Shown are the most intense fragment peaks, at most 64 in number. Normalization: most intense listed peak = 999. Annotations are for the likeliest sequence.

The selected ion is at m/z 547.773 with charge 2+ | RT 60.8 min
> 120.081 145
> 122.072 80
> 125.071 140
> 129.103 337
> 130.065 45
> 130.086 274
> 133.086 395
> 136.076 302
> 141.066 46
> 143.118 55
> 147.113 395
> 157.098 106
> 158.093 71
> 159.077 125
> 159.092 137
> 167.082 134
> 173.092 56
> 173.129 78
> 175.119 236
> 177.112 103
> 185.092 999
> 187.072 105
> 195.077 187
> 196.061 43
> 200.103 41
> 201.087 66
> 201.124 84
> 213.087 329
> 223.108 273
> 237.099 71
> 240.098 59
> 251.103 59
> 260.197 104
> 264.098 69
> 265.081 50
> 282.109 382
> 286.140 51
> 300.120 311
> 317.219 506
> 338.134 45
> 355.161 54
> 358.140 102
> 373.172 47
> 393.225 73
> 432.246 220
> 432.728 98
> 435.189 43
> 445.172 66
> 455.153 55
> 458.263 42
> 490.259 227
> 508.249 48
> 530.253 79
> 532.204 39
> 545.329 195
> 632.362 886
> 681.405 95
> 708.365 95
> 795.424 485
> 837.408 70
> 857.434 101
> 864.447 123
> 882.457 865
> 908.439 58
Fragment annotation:
147.113 → y1
260.197 → y2
317.219 → y3
432.246 → y4
545.329 → y5
632.362 → y6
795.424 → y7
882.457 → y8
490.259 → y9^2
213.087 → b2
300.120 → b3
129.103 → y1-18
130.086 → y1-17
864.447 → y8-18
432.728 → y8-18^2
195.077 → b2-18
282.109 → b3-18
445.172 → b4-18
532.204 → b5-18
185.092 → a2
173.129 → internal SL-28
201.124 → internal SL
223.108 → internal SY-28
251.103 → internal SY
286.140 → internal LDG
338.134 → internal SYS
373.172 → internal SLDG
435.189 → internal PSYS
136.076 → Imm-Y
Best hit: DPSYSLDGLK
ID confidence: 0.99
Other possibilities: none found
Explained intensity: 71%
Residues whose order the peaks leave open: none

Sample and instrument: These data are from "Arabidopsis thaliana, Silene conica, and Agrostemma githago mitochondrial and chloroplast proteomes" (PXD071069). The sample: organism: Arabidopsis thaliana; strain: Col-0; material: purified chloroplasts from rosette leaves; time: about 9 weeks after sowing; medium: potting mix, short day (10 h light); extract: PreOmics iST lysis, S-trap tryptic digest. The peptides result from digestion with trypsin. Recorded with HCD fragmentation (instrument: Q Exactive HF).